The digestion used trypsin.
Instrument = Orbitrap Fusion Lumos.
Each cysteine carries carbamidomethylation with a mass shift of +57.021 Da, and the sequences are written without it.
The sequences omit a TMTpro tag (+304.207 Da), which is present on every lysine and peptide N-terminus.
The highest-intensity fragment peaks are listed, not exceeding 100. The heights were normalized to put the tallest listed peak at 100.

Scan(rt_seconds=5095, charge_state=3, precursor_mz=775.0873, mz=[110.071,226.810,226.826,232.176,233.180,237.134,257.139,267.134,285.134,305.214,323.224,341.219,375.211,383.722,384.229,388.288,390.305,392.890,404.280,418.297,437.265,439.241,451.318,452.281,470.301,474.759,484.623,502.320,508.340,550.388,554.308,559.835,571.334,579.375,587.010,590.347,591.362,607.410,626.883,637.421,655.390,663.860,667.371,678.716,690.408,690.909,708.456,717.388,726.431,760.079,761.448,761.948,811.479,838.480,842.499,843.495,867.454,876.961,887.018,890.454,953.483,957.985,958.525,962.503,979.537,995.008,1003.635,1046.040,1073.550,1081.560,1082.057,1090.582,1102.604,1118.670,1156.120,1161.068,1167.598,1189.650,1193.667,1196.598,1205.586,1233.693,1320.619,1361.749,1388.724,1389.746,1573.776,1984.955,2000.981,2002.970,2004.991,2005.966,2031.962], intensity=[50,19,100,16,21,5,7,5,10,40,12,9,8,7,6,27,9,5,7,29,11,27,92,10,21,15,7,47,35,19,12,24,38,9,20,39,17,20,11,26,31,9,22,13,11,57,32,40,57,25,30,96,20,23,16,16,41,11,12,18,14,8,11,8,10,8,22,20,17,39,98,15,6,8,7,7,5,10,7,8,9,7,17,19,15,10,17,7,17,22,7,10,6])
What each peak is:
y4	571.334
y5 +K	1003.635
y5++	502.320
y6 +D	1118.670
y6++	559.835
y7 +D	1233.693
y8 +Q	1361.749
y10++ +WW	867.454
y12++ +GD	953.483
b1 +L	418.297
b3 +GD	590.347
b5 +WW	962.503
b7 +QD	1205.586
b8 +D	1320.619
b9++ +K	876.961
y4-NH3	554.308
b6-NH3	1073.550
a1	390.305
cleaved tag	305.214
Ranking:
- LGDWWQDDKPWLR: 99%
PTMs: only the fixed ones
Chemical formula: C97[13C]14H161N23[15N]4O27
Precursor error: -0.2 ppm
Explained intensity: 21%
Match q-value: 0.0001
Neutral mass: 2322.240 Da
Order taken from the database: G2-D3, P10-R13